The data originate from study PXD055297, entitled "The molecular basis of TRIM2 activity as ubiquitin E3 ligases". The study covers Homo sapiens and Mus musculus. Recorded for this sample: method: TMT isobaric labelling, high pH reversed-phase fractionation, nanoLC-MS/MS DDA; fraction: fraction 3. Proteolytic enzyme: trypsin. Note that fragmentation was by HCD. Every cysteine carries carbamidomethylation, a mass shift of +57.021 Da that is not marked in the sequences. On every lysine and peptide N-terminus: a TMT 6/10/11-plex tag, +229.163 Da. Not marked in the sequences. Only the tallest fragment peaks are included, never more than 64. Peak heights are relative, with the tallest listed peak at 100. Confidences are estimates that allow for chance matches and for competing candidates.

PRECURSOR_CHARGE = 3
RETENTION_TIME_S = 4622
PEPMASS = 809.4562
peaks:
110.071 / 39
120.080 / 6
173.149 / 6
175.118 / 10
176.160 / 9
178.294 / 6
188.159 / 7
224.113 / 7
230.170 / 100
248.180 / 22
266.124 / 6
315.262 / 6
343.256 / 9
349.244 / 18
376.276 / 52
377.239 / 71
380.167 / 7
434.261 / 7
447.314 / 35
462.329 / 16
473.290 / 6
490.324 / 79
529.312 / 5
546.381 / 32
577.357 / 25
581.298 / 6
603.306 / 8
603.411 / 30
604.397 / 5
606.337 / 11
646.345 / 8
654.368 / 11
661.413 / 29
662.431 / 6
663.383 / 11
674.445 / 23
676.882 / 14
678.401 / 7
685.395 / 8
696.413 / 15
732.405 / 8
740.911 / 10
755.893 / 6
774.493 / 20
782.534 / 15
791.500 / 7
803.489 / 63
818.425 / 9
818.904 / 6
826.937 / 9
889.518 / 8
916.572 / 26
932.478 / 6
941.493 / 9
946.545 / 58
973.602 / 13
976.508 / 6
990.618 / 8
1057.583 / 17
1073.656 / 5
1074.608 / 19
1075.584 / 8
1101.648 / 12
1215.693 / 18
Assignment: FIIAEIGQNHQGDIDVAK - 0.50; FIIAEIGQNHQGDLDVAK - 0.50
The I/L forms fit the peaks equally well.
Explained peaks (first sequence): 110.071: immonium H, 120.080: immonium F, 230.170: intact tag, 266.124: internal-HQ, 349.244: a1, 376.276: y1, 377.239: b1, 380.167: internal-QNH, 447.314: y2, 462.329: a2, 490.324: b2, 546.381: y3, 603.411: b3, 606.337: y9++, 646.345: y16+++, 661.413: y4, 674.445: b4, 676.882: b10++, 732.405: b11-NH3++, 740.911: b11++, 755.893: y12++, 774.493: y5, 803.489: b5, 818.425: b13-NH3++, 826.937: b13++, 889.518: y6, 916.572: b6, 932.478: b15-NH3++, 946.545: y7, 973.602: b7, 1057.583: y8-NH3, 1073.656: a8, 1074.608: y8, 1101.648: b8, 1215.693: b9